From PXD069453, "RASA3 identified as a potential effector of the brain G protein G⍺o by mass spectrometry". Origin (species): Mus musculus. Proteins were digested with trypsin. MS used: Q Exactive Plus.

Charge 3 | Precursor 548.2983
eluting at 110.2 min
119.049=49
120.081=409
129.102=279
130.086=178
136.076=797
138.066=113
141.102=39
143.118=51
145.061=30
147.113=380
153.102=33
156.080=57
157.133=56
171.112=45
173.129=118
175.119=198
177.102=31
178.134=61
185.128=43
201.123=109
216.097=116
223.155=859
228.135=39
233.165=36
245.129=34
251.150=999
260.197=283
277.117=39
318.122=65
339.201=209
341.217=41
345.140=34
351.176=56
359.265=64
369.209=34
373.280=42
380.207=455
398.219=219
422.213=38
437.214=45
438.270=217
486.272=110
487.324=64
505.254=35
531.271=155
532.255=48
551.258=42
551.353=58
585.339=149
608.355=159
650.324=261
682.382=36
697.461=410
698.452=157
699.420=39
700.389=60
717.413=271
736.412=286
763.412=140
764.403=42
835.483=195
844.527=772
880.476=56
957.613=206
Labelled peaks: {"136.076": "imm(Y)", "147.113": "y1", "260.197": "y2", "129.102": "y1-H2O", "717.413": "y6", "650.324": "b6", "130.086": "y1-NH3", "763.412": "b7", "700.389": "y6-NH3", "351.176": "b3", "880.476": "y7", "437.214": "int. HALD", "373.280": "y3", "422.213": "b4", "345.140": "int. NTE"}
Candidate peptides: {"VNHALDLYNTEILK": 0.99}
Modified residues: none; Formula: C74H119N19O23; Explained intensity: 27%; Bond coverage: 8 of 13; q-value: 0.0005; Protein: BMP/retinoic acid-inducible neural-specific protein 1 (Brinp1, Q920P3); Species: Mus musculus; Order not fixed by the main ion series: V1-H3, L5-D6, N9-E11